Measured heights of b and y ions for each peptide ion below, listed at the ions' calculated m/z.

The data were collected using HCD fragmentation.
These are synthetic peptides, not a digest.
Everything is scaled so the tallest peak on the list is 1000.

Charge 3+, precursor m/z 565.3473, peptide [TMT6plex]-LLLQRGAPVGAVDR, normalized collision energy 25
175.12   550 <y1>
343.25   40 <b1>
357.20   110 <y7++>
427.29   160 <b5++>
455.81   20 <b6++>
456.34   30 <b2>
491.32   70 <b7++>
499.28   20 <y10++>
517.27   50 <y5>
569.42   30 <b3>
589.38   50 <b9++>
616.34   20 <y6>
617.90   70 <b10++>
619.85   30 <y12++>
653.41   170 <b11++>
676.39   90 <y13++>
697.48   30 <b4>
702.95   140 <b12++>
713.39   160 <y7>
760.46   1000 <b13++>
784.43   20 <y8>
841.45   120 <y9>

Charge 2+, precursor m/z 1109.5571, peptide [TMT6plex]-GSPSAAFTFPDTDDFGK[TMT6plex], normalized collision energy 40
287.19   400 <b1>
374.22   670 <b2>
376.28   1000 <y1>
433.30   590 <y2>
558.31   330 <b4>
580.37   620 <y3>
629.35   480 <b5>
695.39   290 <y4>
700.38   600 <b6>
810.42   90 <y5>
847.45   350 <b7>
911.47   260 <y6>
948.50   250 <b8>
1123.55   320 <y8>
1270.62   70 <y9>
1371.66   50 <y10>

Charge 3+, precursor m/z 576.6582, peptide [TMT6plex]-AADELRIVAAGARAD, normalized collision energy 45
134.04   130 <y1>
205.08   110 <y2>
301.21   230 <b1>
361.18   30 <y3>
372.24   160 <b2>
432.22   30 <y4>
443.25   240 <b6++>
487.27   1000 <b3>
489.24   140 <y5>
499.80   80 <b7++>
500.29   50 <y10++>
549.33   100 <b8++>
556.83   280 <y11++>
560.28   250 <y6>
584.85   150 <b9++>
616.31   730 <b4>
620.37   100 <b10++>
621.35   200 <y12++>
631.32   440 <y7>
648.88   300 <b11++>
678.87   10 <y13++>
684.40   100 <b12++>
714.38   50 <y14++>
729.40   170 <b5>
730.38   400 <y8>
843.47   280 <y9>
1296.75   20 <b11>

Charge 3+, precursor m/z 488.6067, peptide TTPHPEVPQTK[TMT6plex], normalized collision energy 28
203.10   260 <b2>
239.17   50 <y2++>
303.19   30 <y3++>
351.72   1000 <y4++>
376.28   420 <y1>
430.22   60 <b8++>
437.21   80 <b4>
477.32   880 <y2>
494.25   40 <b9++>
514.30   70 <y7++>
605.38   210 <y3>
631.36   260 <y9++>
663.31   110 <b6>
702.43   140 <y4>
762.38   670 <b7>
987.49   30 <b9>
1027.60   60 <y7>

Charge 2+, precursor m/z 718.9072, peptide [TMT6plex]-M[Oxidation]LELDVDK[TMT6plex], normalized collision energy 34
376.28   1000 <y1>
377.21   150 <b1>
490.29   50 <b2>
491.30   240 <y2>
590.37   490 <y3>
619.33   60 <b3>
705.40   260 <y4>
732.42   10 <b4>
818.48   220 <y5>
847.44   60 <b5>
946.51   20 <b6>
947.52   160 <y6>
1060.61   190 <y7>

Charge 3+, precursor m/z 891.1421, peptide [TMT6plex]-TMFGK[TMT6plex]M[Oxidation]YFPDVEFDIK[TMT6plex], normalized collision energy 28
331.22   90 <b1>
376.28   200 <y1>
462.26   60 <b2>
489.36   660 <y2>
585.82   80 <b6++>
596.33   110 <y8++>
604.39   110 <y3>
609.33   50 <b3>
666.35   20 <b4>
667.36   210 <b7++>
669.86   50 <y9++>
740.89   1000 <b8++>
751.46   180 <y4>
789.42   20 <b9++>
846.93   630 <b10++>
880.50   180 <y5>
896.46   130 <b11++>
960.99   160 <b12++>
979.57   310 <y6>
1032.05   30 <y13++>
1034.52   40 <b13++>
1092.03   260 <b14++>
1094.59   30 <y7>
1105.58   30 <y14++>
1148.58   40 <b15++>
1171.10   30 <y15++>
1191.65   290 <y8>
1338.71   30 <y9>
1480.77   20 <b8>

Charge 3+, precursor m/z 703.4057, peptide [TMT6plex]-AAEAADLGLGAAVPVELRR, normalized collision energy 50
175.12   440 <y1>
222.66   20 <y3++>
301.21   260 <b1>
331.22   10 <y2>
372.24   230 <b2>
385.24   50 <y6++>
444.30   30 <y3>
501.29   580 <b3>
572.32   480 <b4>
643.36   210 <b5>
672.42   10 <y5>
758.39   1000 <b6>
769.47   40 <y6>
871.47   80 <b7>
928.49   220 <b8>
1098.60   10 <b10>

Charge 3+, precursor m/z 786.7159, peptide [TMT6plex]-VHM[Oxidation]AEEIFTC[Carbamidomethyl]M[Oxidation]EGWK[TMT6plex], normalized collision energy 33
307.17   100 <b3++>
329.24   50 <b1>
342.69   70 <b4++>
376.28   530 <y1>
407.21   250 <b5++>
466.30   110 <b2>
471.73   1000 <b6++>
528.27   310 <b7++>
562.36   290 <y2>
601.81   100 <b8++>
613.33   50 <b3>
619.38   530 <y3>
652.33   40 <b9++>
684.37   30 <b4>
748.42   260 <y4>
813.41   60 <b5>
895.45   80 <y5>
942.46   190 <b6>
1055.54   190 <b7>
1156.53   40 <y7>
1202.61   60 <b8>
1303.60   30 <y8>

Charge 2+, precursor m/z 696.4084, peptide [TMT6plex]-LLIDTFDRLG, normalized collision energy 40
189.12   60 <y2>
343.25   990 <b1>
345.22   1000 <y3>
456.34   740 <b2>
569.42   230 <b3>
602.35   130 <b8++>
607.32   70 <y5>
684.45   800 <b4>
708.37   970 <y6>
785.50   290 <b5>
823.39   160 <y7>
936.48   150 <y8>
1047.59   200 <b7>
1049.56   300 <y9>